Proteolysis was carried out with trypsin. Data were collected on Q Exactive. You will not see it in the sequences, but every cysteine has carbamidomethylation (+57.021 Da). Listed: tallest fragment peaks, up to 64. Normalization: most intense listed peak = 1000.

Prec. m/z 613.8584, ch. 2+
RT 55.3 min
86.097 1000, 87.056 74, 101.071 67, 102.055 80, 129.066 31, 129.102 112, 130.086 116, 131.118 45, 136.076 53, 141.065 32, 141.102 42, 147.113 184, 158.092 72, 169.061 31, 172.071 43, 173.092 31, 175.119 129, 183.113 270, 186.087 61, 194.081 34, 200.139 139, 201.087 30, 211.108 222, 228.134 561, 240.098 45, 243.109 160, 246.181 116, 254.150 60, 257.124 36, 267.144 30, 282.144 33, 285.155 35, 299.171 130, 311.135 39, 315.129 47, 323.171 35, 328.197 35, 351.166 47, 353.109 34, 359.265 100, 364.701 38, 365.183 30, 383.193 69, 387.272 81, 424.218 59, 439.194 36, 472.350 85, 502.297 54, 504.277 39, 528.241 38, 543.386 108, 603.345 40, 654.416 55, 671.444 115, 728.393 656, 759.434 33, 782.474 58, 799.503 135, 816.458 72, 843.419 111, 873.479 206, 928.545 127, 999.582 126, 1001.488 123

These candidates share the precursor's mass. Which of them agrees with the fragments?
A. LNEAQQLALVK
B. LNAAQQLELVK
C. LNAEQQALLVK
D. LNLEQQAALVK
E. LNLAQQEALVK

C; LNAEQQALLVK.

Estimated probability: 99%
Ions assigned: 86.097 imm L/I, 87.056 imm N, 101.071 imm Q, 102.055 imm E, 129.102 y1-H2O, 130.086 y1-NH3, 147.113 y1, 158.092 internal NA-CO, 173.092 internal AE-CO, 186.087 internal NA, 200.139 a2, 201.087 internal AE, 211.108 b2-NH3, 228.134 b2, 246.181 y2, 257.124 internal QQ, 282.144 b3-NH3, 299.171 b3, 315.129 internal NAE, 359.265 y3, 472.350 y4, 543.386 y5, 654.416 y6-NH3, 671.444 y6, 782.474 y7-NH3, 799.503 y7, 928.545 y8, 999.582 y9
Probable co-eluting peptide: AGNLGGGVVSIER (2+, m/z 614.83): 129.066 b2, 175.119 y1, 243.109 b3, 504.277 y4, 603.345 y5, 759.434 y7, 816.458 y8, 873.479 y9